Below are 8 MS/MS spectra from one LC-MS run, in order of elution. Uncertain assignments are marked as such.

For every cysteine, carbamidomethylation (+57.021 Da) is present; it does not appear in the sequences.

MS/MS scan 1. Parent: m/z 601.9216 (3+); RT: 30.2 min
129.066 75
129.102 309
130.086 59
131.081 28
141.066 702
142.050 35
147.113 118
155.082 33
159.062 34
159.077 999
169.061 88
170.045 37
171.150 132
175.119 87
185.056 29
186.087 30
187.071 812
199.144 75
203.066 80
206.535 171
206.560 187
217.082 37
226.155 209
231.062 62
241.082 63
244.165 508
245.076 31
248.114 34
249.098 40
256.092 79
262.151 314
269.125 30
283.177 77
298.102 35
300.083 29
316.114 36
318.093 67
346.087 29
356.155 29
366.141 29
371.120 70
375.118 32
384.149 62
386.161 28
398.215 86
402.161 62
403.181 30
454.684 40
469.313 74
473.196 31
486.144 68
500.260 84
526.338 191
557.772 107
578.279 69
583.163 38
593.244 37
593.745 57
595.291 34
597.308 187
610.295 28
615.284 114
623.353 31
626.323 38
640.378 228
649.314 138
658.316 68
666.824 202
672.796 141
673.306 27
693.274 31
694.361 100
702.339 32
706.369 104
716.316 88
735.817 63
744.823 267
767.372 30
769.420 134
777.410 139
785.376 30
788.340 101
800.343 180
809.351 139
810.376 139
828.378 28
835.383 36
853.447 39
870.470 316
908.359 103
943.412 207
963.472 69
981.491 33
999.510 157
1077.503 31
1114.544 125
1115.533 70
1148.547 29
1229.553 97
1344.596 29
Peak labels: 129.102 is y1-H2O, 130.086 is y1-NH3, 147.113 is y1, 155.082 is int GP, 159.077 is a2, 169.061 is b2-H2O, 185.056 is int SD-H2O, 187.071 is b2, 203.066 is int SD, 217.082 is int DE-CO, 226.155 is y2-H2O, 231.062 is int DD, 244.165 is y2, 245.076 is int DE, 269.125 is int NGP, 283.177 is int GPK, 298.102 is b3-H2O, 300.083 is int SDD-H2O, 316.114 is b3, 318.093 is int SDD, 346.087 is int DDD, 402.161 is int TENG, 469.313 is y4, 500.260 is y9++, 526.338 is y5, 557.772 is y10++, 615.284 is y11++, 623.353 is y6-NH3, 640.378 is y6, 672.796 is y12++, 716.316 is y13++, 735.817 is y14-H2O++, 744.823 is y14++, 769.420 is y7, 800.343 is y15-H2O++, 809.351 is y15++, 853.447 is y8-NH3, 870.470 is y8, 981.491 is y9-H2O, 999.510 is y9, 1114.544 is y10, 1229.553 is y11, 1344.596 is y12
Proposed sequence: GEEGSDDDETENGPKPK
Reliability: very high, 99%
Could also be: none in contention
PTMs: none
Elemental formula: C71H110N20O35

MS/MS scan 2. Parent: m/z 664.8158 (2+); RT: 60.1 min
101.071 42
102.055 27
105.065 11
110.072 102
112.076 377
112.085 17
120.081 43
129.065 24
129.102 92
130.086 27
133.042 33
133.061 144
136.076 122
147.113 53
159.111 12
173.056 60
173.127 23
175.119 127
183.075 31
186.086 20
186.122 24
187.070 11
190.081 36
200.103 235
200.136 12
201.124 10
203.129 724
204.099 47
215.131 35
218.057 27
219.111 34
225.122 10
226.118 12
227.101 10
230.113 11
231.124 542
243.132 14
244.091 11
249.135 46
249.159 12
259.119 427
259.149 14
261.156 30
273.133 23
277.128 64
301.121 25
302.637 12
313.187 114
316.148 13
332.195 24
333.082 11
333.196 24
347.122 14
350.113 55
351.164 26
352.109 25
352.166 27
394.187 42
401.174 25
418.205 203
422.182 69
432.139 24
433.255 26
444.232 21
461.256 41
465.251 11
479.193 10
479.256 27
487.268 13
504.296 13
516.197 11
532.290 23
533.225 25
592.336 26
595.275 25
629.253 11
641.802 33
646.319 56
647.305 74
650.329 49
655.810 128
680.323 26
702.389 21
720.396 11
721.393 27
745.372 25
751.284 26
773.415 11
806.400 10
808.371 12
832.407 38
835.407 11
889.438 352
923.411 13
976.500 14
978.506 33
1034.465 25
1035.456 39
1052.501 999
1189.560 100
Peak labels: 102.055 is imm(E), 110.072 is imm(H), 112.076 is a1, 136.076 is imm(Y), 175.119 is y1, 244.091 is int NE, 249.135 is a2, 259.119 is b2-H2O, 277.128 is b2, 401.174 is y3-NH3, 418.205 is y3, 422.182 is b3-H2O, 516.197 is y4-NH3, 533.225 is y4, 595.275 is y10++, 646.319 is y5, 655.810 is parent-H2O++, 745.372 is y6, 832.407 is y7, 889.438 is y8, 1035.456 is y9-NH3, 1052.501 is y9, 1189.560 is y10
Proposed sequence: [+42.0106]-PHYGSVLDNER
Reliability: very high, 99%
Could also be: none in contention
PTMs: acetylation on the N-terminus
Elemental formula: C57H85N17O20

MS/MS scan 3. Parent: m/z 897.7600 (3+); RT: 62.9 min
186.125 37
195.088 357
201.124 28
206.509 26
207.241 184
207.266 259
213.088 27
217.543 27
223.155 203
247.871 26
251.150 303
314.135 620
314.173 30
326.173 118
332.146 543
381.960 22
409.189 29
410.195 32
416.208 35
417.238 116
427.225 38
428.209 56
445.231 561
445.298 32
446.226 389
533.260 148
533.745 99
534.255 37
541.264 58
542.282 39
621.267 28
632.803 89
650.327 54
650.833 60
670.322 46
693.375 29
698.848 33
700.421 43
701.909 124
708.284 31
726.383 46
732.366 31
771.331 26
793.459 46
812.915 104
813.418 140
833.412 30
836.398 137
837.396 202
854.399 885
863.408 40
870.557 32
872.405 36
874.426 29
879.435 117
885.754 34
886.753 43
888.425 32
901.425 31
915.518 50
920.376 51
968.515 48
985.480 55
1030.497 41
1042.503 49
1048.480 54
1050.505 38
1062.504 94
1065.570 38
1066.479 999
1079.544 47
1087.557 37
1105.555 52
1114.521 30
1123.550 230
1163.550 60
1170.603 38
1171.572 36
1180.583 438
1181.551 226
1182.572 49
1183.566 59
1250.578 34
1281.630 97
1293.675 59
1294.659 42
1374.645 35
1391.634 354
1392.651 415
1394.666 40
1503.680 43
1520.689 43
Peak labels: 186.125 is int GK, 195.088 is b2, 213.088 is int DP, 223.155 is int HL-CO, 251.150 is int HL, 314.135 is b3-H2O, 326.173 is int PLD, 332.146 is b3, 417.238 is a4, 427.225 is b4-H2O, 428.209 is y4-H2O, 445.231 is b4, 446.226 is y4, 533.260 is y5, 533.745 is y10++, 541.264 is int PSENL, 542.282 is b5, 621.267 is int PDPSHS, 650.327 is b12++, 650.833 is b12++ isotope, 670.322 is y6, 698.848 is b13++, 812.915 is b15++, 813.418 is b15++ isotope, 836.398 is y8-H2O, 837.396 is y8-H2O isotope, 854.399 is y8, 872.405 is b8, 901.425 is y17-NH3++, 985.480 is b9, 1042.503 is b10, 1048.480 is y10-H2O, 1066.479 is y10, 1114.521 is b21-NH3++, 1123.550 is y21++, 1170.603 is b11, 1171.572 is b22++, 1281.630 is b12-H2O, 1391.634 is y13, 1503.680 is y14-NH3, 1520.689 is y14
Proposed sequence: GHHLPSENLGKEPLDPDPSHSPSDK as its M+1 isotope
Reliability: high, 90%
Could also be: none in contention
PTMs: none
Elemental formula: C115H176N34O41

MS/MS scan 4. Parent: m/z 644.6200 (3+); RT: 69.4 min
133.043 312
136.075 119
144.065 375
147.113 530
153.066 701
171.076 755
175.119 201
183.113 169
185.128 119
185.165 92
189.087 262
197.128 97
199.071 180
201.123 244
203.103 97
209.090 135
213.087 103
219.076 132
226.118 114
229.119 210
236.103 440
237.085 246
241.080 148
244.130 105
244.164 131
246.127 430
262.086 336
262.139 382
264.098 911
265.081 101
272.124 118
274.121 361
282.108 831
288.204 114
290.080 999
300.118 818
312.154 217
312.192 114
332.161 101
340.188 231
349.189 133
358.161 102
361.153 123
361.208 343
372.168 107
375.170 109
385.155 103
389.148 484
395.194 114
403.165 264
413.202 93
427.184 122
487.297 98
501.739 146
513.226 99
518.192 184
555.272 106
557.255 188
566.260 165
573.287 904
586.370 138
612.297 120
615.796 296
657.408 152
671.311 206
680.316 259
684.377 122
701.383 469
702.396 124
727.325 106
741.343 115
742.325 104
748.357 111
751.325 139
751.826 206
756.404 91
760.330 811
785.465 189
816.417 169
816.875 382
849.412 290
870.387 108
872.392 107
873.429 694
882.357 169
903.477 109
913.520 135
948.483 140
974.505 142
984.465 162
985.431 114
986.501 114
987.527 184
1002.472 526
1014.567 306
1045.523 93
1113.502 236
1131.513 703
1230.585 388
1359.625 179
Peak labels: 133.043 is imm(C(cam)), 144.065 is a1, 147.113 is y1, 201.123 is int EV-CO, 213.087 is int PD, 229.119 is int EV, 244.130 is y2-H2O, 246.127 is int IC-CO, 262.086 is int CE-CO, 262.139 is y2, 272.124 is a2, 274.121 is int IC, 282.108 is b2-H2O, 290.080 is int CE, 300.118 is b2, 312.154 is int PDV, 358.161 is int EVE, 361.208 is y3, 385.155 is int ICE-H2O, 389.148 is int CEV, 395.194 is b3-H2O, 403.165 is int ICE, 413.202 is b3, 427.184 is int PDVD, 501.739 is y9++, 518.192 is int CEVE, 555.272 is y5-H2O, 557.255 is y10-H2O++, 566.260 is y10++, 573.287 is y5, 615.796 is y11++, 671.311 is y12-H2O++, 680.316 is y12++, 701.383 is y6, 751.325 is y13-H2O++, 751.826 is y13-H2O++ isotope, 760.330 is y13++, 816.875 is y14++, 872.392 is y15-NH3++, 873.429 is y8, 984.465 is y9-H2O, 1002.472 is y9, 1113.502 is y10-H2O, 1131.513 is y10, 1230.585 is y11, 1359.625 is y12
Proposed sequence: [+42.0106]-EQICEVEEGDKPDVDK
Reliability: very high, 99%
Could also be: none in contention
PTMs: acetylation on the N-terminus
Elemental formula: C79H126N20O34S

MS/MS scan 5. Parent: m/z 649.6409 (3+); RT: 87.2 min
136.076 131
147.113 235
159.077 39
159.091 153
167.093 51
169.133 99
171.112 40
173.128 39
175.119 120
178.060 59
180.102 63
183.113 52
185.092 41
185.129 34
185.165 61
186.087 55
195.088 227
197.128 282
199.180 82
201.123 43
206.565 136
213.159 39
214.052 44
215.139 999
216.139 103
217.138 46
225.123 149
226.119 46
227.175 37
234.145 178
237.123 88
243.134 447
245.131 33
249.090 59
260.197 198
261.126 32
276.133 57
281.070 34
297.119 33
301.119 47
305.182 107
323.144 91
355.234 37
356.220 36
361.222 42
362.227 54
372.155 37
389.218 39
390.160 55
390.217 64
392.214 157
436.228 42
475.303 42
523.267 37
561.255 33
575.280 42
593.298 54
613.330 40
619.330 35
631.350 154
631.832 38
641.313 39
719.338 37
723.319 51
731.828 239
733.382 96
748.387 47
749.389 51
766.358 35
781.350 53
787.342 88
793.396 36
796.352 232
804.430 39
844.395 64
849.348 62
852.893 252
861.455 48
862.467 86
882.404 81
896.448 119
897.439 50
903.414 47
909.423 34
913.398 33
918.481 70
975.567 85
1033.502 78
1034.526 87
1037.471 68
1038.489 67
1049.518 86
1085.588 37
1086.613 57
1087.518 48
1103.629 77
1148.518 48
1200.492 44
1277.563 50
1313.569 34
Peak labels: 136.076 is imm(Y), 147.113 is y1, 159.077 is int SA, 173.128 is int LS-CO, 183.113 is int LS-H2O, 186.087 is int GQ, 199.180 is int LL-CO, 201.123 is int LS, 215.139 is a2, 225.123 is b2-H2O, 227.175 is int LL, 234.145 is y2, 243.134 is b2, 305.182 is y3, 356.220 is b3, 392.214 is y4, 723.319 is y13-NH3++, 731.828 is y13++, 733.382 is y7, 787.342 is y14-H2O++, 796.352 is y14++, 852.893 is y15++, 896.448 is y8, 1033.502 is y9, 1148.518 is y10, 1277.563 is y11
Proposed sequence: [+42.0106]-SLLEGQEDHYNNLSASK
Reliability: very high, 99%
Could also be: none in contention
PTMs: acetylation on the N-terminus
Elemental formula: C82H127N23O32

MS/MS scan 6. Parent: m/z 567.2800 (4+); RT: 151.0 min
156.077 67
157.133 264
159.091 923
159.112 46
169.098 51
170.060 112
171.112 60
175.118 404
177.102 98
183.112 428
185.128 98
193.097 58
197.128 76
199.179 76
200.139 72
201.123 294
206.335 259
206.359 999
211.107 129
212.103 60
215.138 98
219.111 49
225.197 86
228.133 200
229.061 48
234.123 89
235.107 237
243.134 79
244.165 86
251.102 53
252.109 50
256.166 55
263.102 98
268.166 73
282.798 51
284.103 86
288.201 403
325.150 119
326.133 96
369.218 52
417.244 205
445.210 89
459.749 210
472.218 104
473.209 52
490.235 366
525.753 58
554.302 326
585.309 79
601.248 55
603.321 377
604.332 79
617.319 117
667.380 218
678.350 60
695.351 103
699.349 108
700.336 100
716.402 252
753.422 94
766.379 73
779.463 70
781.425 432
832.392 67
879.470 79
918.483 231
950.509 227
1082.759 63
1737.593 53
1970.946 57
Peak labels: 159.091 is imm(W), 175.118 is y1, 183.112 is int VT-H2O, 200.139 is a2, 201.123 is int VT, 211.107 is b2-NH3, 215.138 is int EL-CO, 228.133 is b2, 235.107 is int DF-CO, 243.134 is int EL, 252.109 is int HN, 263.102 is int DF, 288.201 is y2, 325.150 is b3-H2O, 326.133 is b3-NH3, 417.244 is y3, 459.749 is y7++, 472.218 is b4-H2O, 473.209 is b4-NH3, 490.235 is b4, 554.302 is y4, 585.309 is b5-H2O, 603.321 is b5, 617.319 is y10++, 667.380 is y5, 700.336 is b6-H2O, 781.425 is y6, 832.392 is y13++, 918.483 is y7
Proposed sequence: QVDFLN[+0.9840]WEVTDHNLHELR
Reliability: low, 55%
Could also be: QVDFLNWEVTDHNLHELR as its M+1 isotope - low, 45%
The extra dalton could be deamidation or an isotope peak.

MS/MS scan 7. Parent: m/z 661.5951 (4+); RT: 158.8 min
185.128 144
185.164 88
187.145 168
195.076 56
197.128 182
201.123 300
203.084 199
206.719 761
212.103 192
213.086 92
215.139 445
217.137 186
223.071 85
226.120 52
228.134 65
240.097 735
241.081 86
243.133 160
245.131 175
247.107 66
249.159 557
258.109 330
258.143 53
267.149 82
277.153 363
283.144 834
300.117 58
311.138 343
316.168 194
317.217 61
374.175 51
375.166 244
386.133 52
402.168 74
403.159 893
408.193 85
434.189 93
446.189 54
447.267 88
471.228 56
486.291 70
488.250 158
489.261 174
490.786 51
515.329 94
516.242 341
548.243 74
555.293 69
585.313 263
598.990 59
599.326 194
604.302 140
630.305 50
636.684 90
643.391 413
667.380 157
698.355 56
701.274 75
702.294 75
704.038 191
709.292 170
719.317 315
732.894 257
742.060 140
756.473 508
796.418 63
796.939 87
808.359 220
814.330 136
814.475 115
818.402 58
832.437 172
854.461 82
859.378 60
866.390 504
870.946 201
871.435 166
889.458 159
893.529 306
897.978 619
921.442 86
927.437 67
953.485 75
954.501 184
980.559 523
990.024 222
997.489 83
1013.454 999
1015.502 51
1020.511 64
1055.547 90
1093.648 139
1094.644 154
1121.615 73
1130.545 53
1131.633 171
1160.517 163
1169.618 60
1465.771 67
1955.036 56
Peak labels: 240.097 is b2-H2O, 241.081 is b2-NH3, 258.109 is b2, 316.168 is int LMA, 403.159 is b3-H2O, 408.193 is int YLM, 446.189 is int SDKD, 447.267 is y7++, 490.786 is y8++, 515.329 is y4, 516.242 is b4-H2O, 598.990 is y15+++, 636.684 is y16+++, 643.391 is y5, 704.038 is y18+++, 719.317 is b6-NH3, 732.894 is y12++, 756.473 is y6, 796.939 is y13++, 854.461 is y14++, 889.458 is y15-NH3++, 893.529 is y7, 897.978 is y15++, 954.501 is y16++, 980.559 is y8, 990.024 is y17++, 1055.547 is y18++, 1093.648 is y9, 1094.644 is y9 isotope
Proposed sequence: EQYLMAISDKDQQLSHLQNLIR
Reliability: very high, 99%
Could also be: none in contention
PTMs: none
Elemental formula: C114H187N33O37S

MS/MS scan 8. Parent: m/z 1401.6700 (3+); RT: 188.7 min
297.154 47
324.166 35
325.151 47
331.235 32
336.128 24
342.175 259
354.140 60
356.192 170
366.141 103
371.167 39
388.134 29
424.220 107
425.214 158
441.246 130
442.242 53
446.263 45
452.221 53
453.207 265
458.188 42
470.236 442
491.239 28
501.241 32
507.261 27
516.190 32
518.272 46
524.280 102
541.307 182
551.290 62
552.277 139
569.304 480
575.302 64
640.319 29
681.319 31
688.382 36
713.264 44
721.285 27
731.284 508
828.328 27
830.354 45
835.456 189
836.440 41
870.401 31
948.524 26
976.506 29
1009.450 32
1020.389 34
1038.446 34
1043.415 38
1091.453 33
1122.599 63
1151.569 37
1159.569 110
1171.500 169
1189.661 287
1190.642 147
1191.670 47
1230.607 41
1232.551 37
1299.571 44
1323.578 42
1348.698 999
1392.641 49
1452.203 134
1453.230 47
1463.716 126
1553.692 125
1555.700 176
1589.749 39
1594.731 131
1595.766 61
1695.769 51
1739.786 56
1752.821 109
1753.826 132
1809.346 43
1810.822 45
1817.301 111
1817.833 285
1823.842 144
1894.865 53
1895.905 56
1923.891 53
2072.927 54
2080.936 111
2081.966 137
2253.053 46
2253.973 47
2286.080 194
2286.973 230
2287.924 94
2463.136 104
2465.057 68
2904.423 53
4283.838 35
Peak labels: 331.235 is y3, 342.175 is int QNV, 356.192 is b3, 371.167 is int QQN, 441.246 is int PQSK, 442.242 is a4, 446.263 is y4, 452.221 is b4-H2O, 453.207 is b4-NH3, 458.188 is int PSGTD, 470.236 is b4, 541.307 is a5, 551.290 is b5-H2O, 552.277 is b5-NH3, 569.304 is b5, 575.302 is y5, 688.382 is y6, 835.456 is y7, 870.401 is b17++, 948.524 is y8, 1009.450 is b10-NH3, 1122.599 is y10, 1299.571 is b13, 1348.698 is y12, 1452.203 is y27++, 1463.716 is y13, 1594.731 is y14, 1739.786 is b17, 1752.821 is y16, 1753.826 is y16 isotope, 1823.842 is y17, 1894.865 is y18, 1923.891 is y37++, 2253.053 is y21, 2463.136 is y23
Proposed sequence: VQQNVPSGTDTGDPQSKPLGDWAAGTMDPESSIFIEDAIK as its M+1 isotope
Reliability: high, 90%
Could also be: none in contention
PTMs: none
Elemental formula: C181H281N47O66S

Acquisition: The sample is from Homo sapiens. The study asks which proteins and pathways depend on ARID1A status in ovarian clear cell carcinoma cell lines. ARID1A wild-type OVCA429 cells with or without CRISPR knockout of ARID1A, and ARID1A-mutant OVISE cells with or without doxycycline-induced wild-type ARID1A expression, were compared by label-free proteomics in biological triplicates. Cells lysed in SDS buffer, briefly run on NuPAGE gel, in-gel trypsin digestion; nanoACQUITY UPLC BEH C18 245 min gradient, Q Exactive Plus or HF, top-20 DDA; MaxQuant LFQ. Sample details: strain: OVISE; material: cultured cells; genotype: ARID1A mutant with tet-inducible wild-type ARID1A; treatment: doxycycline (ARID1A induction); dose: 1 µg/ml; time: 96 h; medium: RPMI 1640 with 10% fetal calf serum. Protease for the digest: trypsin. Precursor fragmentation: HCD.